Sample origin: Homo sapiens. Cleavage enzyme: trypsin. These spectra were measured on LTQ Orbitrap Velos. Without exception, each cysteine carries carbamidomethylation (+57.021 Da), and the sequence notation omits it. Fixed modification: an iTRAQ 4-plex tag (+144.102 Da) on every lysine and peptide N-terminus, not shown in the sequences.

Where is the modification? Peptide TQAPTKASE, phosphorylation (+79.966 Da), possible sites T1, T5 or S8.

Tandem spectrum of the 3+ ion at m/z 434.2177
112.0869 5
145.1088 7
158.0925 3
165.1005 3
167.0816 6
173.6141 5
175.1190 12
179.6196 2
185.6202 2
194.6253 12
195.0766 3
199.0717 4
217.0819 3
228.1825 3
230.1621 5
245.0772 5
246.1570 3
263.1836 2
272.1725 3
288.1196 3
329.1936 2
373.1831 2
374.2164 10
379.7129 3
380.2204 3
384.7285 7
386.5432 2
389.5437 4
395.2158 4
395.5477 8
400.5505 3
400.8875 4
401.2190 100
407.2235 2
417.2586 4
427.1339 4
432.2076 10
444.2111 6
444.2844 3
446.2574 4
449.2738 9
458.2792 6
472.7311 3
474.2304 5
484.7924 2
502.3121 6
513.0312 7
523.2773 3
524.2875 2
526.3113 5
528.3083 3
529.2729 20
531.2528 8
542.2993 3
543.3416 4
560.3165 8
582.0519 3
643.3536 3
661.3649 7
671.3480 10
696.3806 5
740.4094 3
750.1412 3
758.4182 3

Localized to S8: TQAPTKAS(ph)E. When tested against b6++ at 458.2792 and b5 at 643.3536, the placement at S8 holds and the placement at T5 does not. A modification at S8 accounts for b2 at 374.2164, b6++ at 458.2792 and b5 at 643.3536, whereas one at T1 does not.

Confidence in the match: 95%
Peak identities: b1 246.1570 | b2 374.2164 | b5 643.3536 | b6++ 458.2792 | y2-H3PO4 217.0819 | y3-H3PO4 288.1196 | y4-H3PO4 560.3165 | y5-H3PO4 661.3649 | y6-H3PO4 758.4182 | y6-H3PO4++ 379.7129 | b6-H2O++ 449.2738 | b7-H2O++ 484.7924 | b8-H3PO4++ 528.3083 | a3 417.2586 | tag ion 145.1088